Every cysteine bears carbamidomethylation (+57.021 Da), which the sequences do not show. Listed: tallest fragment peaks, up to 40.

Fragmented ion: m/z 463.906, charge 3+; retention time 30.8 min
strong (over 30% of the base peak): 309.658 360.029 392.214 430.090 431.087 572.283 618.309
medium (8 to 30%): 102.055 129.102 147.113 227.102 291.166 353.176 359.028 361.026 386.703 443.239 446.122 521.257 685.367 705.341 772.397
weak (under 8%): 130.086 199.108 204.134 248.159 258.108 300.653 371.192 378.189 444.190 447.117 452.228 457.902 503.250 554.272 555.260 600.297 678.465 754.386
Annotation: 147.113 = y1, 204.134 = y2, 291.166 = y3, 392.214 = y4, 521.257 = y5, 618.309 = y6, 309.658 = y6^2, 705.341 = y7, 353.176 = y7^2, 443.239 = b3, 572.283 = b4, 685.367 = b5, 772.397 = b6, 386.703 = b6^2, 129.102 = y1-18, 130.086 = y1-17, 503.250 = y5-18, 600.297 = y6-18, 300.653 = y6-18^2, 554.272 = b4-18, 555.260 = b4-17, 754.386 = b6-18, 378.189 = b6-17^2, 457.902 = precursor-18^3, 199.108 = internal PE-28, 227.102 = internal PE, 258.108 = internal QE, 371.192 = internal QEL, 444.190 = internal WQE, 102.055 = E immonium
Ranked matches:
#1 KWQELSPETSGK (prob. 0.99)
Molecular formula: C61H96N16O21; Bond coverage: 9 of 11; Source protein: E3 ubiquitin-protein ligase RNF216 (RNF216, Q9NWF9); Location: 414-425; Stretches of unproven order: K1-Q3

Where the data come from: The biological source of the sample is Homo sapiens. Protease: trypsin. The method of fragmentation was HCD.